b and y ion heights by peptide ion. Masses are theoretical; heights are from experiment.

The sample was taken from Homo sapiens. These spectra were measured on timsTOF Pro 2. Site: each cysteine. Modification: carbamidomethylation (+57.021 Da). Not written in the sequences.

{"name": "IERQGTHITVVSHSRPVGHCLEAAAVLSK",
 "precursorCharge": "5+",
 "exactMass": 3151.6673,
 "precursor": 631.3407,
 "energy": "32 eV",
 "data": [[347.229,402,"y3"],[399.235,378,"b3"],[411.714,502,"b7^2+"],[446.297,514,"y4"],[451.271,887,"y9^2+"],[468.257,768,"b8^2+"],[517.334,408,"y5"],[518.780,561,"b9^2+"],[527.294,372,"b4"],[531.287,976,"y10^2+"],[568.315,544,"b10^2+"],[588.372,680,"y6"],[617.849,53,"b11^2+"],[628.327,976,"y12^2+"],[659.409,834,"y7"],[685.363,999,"b6"],[788.451,420,"y8"],[822.422,976,"b7"],[847.954,550,"y16^2+"],[901.535,662,"y9"],[935.506,414,"b8"],[949.521,443,"b17^2+"],[959.999,284,"y18^2+"],[1009.534,538,"y19^2+"],[1046.562,455,"b19^2+"],[1061.566,491,"y10"],[1126.577,414,"b20^2+"],[1135.622,384,"b10"],[1318.677,396,"b24^2+"]]}

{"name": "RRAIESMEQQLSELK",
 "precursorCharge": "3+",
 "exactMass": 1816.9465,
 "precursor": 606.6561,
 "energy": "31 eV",
 "data": [[260.197,208,"y2"],[422.727,999,"b7^2+"],[476.271,661,"y4"],[487.248,571,"b8^2+"],[487.761,765,"y8^2+"],[551.277,597,"b9^2+"],[615.306,818,"b10^2+"],[661.319,889,"y11^2+"],[713.405,396,"b6"],[715.364,564,"b12^2+"],[717.414,396,"y6"],[779.886,999,"b13^2+"],[831.430,746,"y14^2+"],[836.428,318,"b14^2+"],[974.515,143,"y8"],[1105.556,344,"y9"],[1192.588,149,"y10"]]}

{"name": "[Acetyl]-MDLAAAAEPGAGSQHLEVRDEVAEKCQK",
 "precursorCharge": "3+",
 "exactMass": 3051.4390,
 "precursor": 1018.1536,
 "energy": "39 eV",
 "data": [[402.169,790,"b3"],[473.206,734,"b4"],[544.244,999,"b5"],[615.281,860,"b6"],[686.318,398,"b7"],[815.360,708,"b8"],[978.484,790,"y16^2+"],[1119.550,721,"y20^2+"],[1219.590,183,"y22^2+"],[1255.109,449,"y23^2+"],[1290.627,664,"y24^2+"],[1382.688,57,"y26^2+"],[1449.643,493,"b15"]]}

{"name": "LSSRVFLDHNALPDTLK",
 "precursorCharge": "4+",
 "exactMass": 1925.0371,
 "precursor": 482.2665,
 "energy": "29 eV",
 "data": [[402.242,863,"b7^2+"],[476.271,612,"y4"],[528.285,972,"b9^2+"],[573.324,877,"y5"],[585.307,781,"b10^2+"],[620.825,999,"b11^2+"],[686.408,557,"y6"],[690.393,550,"b6"],[757.445,347,"y7"],[803.477,340,"b7"],[871.488,415,"y8"],[918.504,883,"b8"],[1240.643,557,"b11"]]}

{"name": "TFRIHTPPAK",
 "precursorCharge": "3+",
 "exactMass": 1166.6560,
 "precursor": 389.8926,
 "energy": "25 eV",
 "data": [[249.123,493,"b2"],[315.203,999,"y3"],[378.711,973,"b6^2+"],[405.224,833,"b3"],[412.255,788,"y4"],[460.277,800,"y8^2+"],[513.303,551,"y5"],[518.309,640,"b4"],[533.811,698,"y9^2+"],[655.367,557,"b5"],[756.415,416,"b6"]]}

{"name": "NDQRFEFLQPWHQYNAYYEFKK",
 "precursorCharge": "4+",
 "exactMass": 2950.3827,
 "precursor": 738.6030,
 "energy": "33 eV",
 "data": [[395.678,752,"b6^2+"],[439.226,776,"y6^2+"],[469.212,646,"b7^2+"],[474.745,781,"y7^2+"],[514.237,623,"b4"],[525.754,711,"b8^2+"],[531.766,999,"y8^2+"],[551.319,552,"y4"],[589.783,546,"b9^2+"],[613.298,717,"y9^2+"],[638.309,476,"b10^2+"],[661.305,582,"b5"],[714.382,229,"y5"],[745.857,482,"y11^2+"],[790.348,535,"b6"],[838.896,617,"y12^2+"],[877.445,259,"y6"],[887.423,793,"y13^2+"],[937.416,400,"b7"],[945.440,658,"b14^2+"],[948.483,359,"y7"],[951.452,776,"y14^2+"],[1002.461,353,"b15^2+"],[1007.994,893,"y15^2+"],[1037.980,846,"b16^2+"],[1050.500,311,"b8"],[1062.526,71,"y8"],[1081.528,588,"y16^2+"],[1119.511,535,"b17^2+"],[1146.050,347,"y17^2+"],[1178.559,288,"b9"],[1201.043,576,"b18^2+"],[1225.589,223,"y9"],[1339.098,417,"b20^2+"],[1353.647,429,"y10"]]}

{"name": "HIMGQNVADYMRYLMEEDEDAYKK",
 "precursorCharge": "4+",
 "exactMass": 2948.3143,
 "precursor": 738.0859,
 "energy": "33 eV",
 "data": [[251.150,116,"b2"],[255.158,65,"y4^2+"],[275.208,159,"y2"],[284.139,72,"b5^2+"],[312.671,46,"y5^2+"],[341.160,186,"b6^2+"],[377.193,80,"y6^2+"],[382.191,190,"b3"],[390.695,238,"b7^2+"],[426.213,96,"b8^2+"],[434.706,100,"y7^2+"],[438.271,142,"y3"],[439.212,64,"b4"],[483.727,75,"b9^2+"],[499.227,68,"y8^2+"],[509.308,102,"y4"],[563.749,72,"y9^2+"],[565.258,74,"b10^2+"],[567.271,429,"b5"],[624.335,127,"y5"],[629.269,59,"y10^2+"],[630.779,60,"b11^2+"],[681.314,999,"b6"],[708.829,90,"b12^2+"],[753.378,125,"y6"],[780.382,156,"b7"],[790.361,147,"b13^2+"],[845.393,73,"y13^2+"],[846.903,208,"b14^2+"],[851.419,93,"b8"],[868.405,250,"y7"],[910.913,49,"y14^2+"],[912.423,137,"b15^2+"],[966.446,82,"b9"],[976.944,129,"b16^2+"],[992.445,137,"y15^2+"],[997.447,164,"y8"],[1041.466,78,"b17^2+"],[1049.958,437,"y16^2+"],[1085.477,695,"y17^2+"],[1098.979,69,"b18^2+"],[1126.490,93,"y9"],[1129.510,35,"b10"],[1135.011,149,"y18^2+"],[1163.500,55,"b19^2+"],[1192.033,76,"y19^2+"],[1221.014,74,"b20^2+"],[1256.062,29,"y20^2+"],[1256.532,85,"b21^2+"],[1257.530,68,"y10"],[1260.550,54,"b11"],[1284.573,23,"y21^2+"],[1338.064,5,"b22^2+"],[1370.614,13,"y11"]]}

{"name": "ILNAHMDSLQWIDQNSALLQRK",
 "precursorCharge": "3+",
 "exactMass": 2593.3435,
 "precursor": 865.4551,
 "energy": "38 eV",
 "data": [[412.255,312,"b4"],[431.272,445,"y3"],[498.253,426,"b9^2+"],[544.357,346,"y4"],[643.365,999,"y11^2+"],[655.322,753,"b11^2+"],[657.441,440,"y5"],[680.355,383,"b6"],[728.478,294,"y6"],[736.404,440,"y12^2+"],[795.382,237,"b7"],[815.510,436,"y7"],[833.406,189,"b14^2+"],[900.492,540,"y15^2+"],[929.553,241,"y8"],[958.005,317,"y16^2+"],[969.462,597,"b17^2+"],[995.498,312,"b9"],[1023.525,649,"y17^2+"],[1092.055,478,"y18^2+"],[1123.556,218,"b10"],[1127.573,289,"y19^2+"],[1172.638,170,"y10"],[1184.595,426,"y20^2+"],[1285.722,379,"y11"],[1422.720,322,"b12"]]}

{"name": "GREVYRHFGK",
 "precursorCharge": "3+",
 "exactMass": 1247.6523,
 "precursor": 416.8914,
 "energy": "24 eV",
 "data": [[343.172,249,"b3"],[351.203,497,"y3"],[381.206,546,"b6^2+"],[442.241,386,"b4"],[449.736,999,"b7^2+"],[453.751,382,"y7^2+"],[488.262,209,"y4"],[518.272,515,"y8^2+"],[523.270,835,"b8^2+"],[551.781,480,"b9^2+"],[605.304,733,"b5"],[761.405,302,"b6"],[898.464,324,"b7"],[1035.537,133,"y8"]]}

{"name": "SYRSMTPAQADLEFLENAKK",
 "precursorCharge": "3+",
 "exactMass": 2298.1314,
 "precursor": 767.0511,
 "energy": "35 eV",
 "data": [[346.245,968,"y3"],[511.740,999,"b9^2+"],[589.330,578,"y5"],[604.772,757,"b11^2+"],[639.340,663,"y11^2+"],[725.835,632,"b13^2+"],[726.324,523,"b6"],[849.483,710,"y7"],[978.525,211,"y8"],[1206.636,421,"y10"],[1208.536,492,"b11"]]}